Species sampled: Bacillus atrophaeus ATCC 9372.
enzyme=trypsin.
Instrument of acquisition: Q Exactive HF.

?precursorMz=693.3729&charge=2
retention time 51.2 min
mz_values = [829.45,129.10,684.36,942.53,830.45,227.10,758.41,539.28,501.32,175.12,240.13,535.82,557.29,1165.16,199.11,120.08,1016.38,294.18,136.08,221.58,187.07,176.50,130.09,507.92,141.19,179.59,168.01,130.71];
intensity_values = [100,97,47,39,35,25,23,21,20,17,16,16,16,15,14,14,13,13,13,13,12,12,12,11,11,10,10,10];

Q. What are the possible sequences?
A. EGEKIAQEVINR [secure, 99%]

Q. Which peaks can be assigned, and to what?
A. y7 829.45; prec-H2O++ 684.36; y8 942.53; y6 758.41; b5-H2O 539.28; y4 501.32; y1 175.12; y9++ 535.82; b5 557.29; b2 187.07

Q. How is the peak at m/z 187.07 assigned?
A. m/z 187.07 corresponds to b2, i.e. the first 2 residues (EG), charge 1+.

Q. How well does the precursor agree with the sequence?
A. Calculation gives m/z 693.3728, hence an error of +0.1 ppm.